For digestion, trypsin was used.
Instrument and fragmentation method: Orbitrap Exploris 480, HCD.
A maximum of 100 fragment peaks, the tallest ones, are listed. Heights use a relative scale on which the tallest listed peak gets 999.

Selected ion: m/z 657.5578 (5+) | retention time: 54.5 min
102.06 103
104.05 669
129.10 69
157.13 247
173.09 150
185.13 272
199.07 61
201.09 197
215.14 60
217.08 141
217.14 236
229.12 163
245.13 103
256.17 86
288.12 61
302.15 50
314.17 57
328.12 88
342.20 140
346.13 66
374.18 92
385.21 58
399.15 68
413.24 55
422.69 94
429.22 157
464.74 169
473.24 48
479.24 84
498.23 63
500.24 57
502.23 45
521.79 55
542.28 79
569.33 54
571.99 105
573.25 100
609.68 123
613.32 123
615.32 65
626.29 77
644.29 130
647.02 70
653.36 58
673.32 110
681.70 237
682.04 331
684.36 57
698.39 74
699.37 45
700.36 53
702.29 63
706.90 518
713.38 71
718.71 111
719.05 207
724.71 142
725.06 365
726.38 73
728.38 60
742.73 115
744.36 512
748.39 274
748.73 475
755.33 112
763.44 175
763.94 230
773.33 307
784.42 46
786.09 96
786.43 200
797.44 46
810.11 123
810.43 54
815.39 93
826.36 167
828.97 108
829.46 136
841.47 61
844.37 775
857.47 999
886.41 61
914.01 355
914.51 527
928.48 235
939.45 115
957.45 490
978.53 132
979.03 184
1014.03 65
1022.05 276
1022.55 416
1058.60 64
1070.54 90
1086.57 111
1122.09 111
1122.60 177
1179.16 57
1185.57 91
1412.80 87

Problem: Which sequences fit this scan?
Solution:
#1 MLEVEAALALAESELGMIPKEAAEEINRKK (prob. 0.99)

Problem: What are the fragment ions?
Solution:
  1058.60 y9
  1412.80 y12
  706.90 y12^2+
  763.44 y13^2+
  828.97 y14^2+
  857.47 y15^2+
  571.99 y15^3+
  914.01 y16^2+
  609.68 y16^3+
  978.53 y17^2+
  1022.05 y18^2+
  681.70 y18^3+
  1086.57 y19^2+
  724.71 y19^3+
  1122.09 y20^2+
  748.39 y20^3+
  786.09 y21^3+
  245.13 b2
  374.18 b3
  473.24 b4
  673.32 b6
  744.36 b7
  928.48 b9
  129.10 y1-H2O
  698.39 y12-NH3^2+
  217.14 a2
  256.17 internal-AAL
  288.12 internal-AES
  302.15 internal-LGM
  314.17 internal-LAE
  328.12 internal-ESE-H2O
  342.20 internal-LEV
  346.13 internal-ESE
  385.21 internal-EAAL
  102.06 imm. E
  104.05 imm. M
  682.04 y18^3+ iso1
  748.73 y20^3+ iso1
  763.94 y13^2+ iso1
  786.43 y21^3+ iso1
  914.51 y16^2+ iso1
  979.03 y17^2+ iso1
  1022.55 y18^2+ iso1
  1122.60 y20^2+ iso1